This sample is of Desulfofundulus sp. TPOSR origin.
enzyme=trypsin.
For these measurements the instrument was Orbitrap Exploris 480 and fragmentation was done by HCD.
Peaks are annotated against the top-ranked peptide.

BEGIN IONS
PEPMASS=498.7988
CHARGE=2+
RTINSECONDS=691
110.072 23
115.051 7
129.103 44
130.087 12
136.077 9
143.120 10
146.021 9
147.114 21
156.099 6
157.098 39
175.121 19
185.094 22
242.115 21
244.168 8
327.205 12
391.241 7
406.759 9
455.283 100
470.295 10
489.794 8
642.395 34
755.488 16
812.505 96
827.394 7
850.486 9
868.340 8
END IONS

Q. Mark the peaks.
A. y1-H2O 129.103; y1-NH3 130.087; y1 147.114; a2 157.098; b2 185.094; b3 242.115; y7^2 406.759; y8^2 455.283; precursor-H2O^2 489.794; y5 642.395; y6 755.488; y7 812.505; b8 850.486

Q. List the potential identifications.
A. SPGIERPLK, probability 99%